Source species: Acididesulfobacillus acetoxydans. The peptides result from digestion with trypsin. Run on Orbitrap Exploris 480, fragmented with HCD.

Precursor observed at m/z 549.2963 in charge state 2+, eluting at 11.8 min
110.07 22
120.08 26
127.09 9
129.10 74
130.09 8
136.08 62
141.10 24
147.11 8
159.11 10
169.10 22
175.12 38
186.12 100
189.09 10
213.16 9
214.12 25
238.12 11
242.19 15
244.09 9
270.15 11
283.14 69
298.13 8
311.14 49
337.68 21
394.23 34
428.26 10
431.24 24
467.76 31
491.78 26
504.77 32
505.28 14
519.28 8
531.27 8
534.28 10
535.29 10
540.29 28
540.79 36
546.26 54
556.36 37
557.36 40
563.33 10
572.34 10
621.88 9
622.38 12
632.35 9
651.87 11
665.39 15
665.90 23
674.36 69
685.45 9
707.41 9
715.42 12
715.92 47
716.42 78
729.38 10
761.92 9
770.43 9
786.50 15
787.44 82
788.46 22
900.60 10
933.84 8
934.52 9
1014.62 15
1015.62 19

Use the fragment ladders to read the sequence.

The neutral mass is 1096.578 Da for the 2+ precursor at m/z 549.2963.

The y ladder begins at 19.018 (water plus a proton) and is read from the C-terminus:
y1 175.12: +156.10 = R
y 431.24: +256.12 = tentatively Q + Q
y 546.26: +115.02 = D
y 674.36: +128.10 = K
y 787.44: +113.08 = L/I
y 934.52: +147.08 = F
Remaining mass between the last y ion and MH+: 163.07 = Y

That gives YFLKD{256.12}R; these steps do not settle the rest. L stands for leucine or isoleucine, which have the same mass.

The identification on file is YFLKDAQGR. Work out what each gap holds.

AQG weighs 256.117, for the gap of 256.12.
Peptide mass: 1096.567 Da (calculated).

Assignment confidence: 0.99
Peak annotations:
120.08: F immonium
136.08: Y immonium
175.12: y1
242.19: internal LK
283.14: a2
311.14: b2
337.68: y6++
394.23: y7++
431.24: y4
467.76: y8++
535.29: b4-NH3
540.29: p-H2O++
540.79: p-NH3++
546.26: y5
674.36: y6
787.44: y7
934.52: y8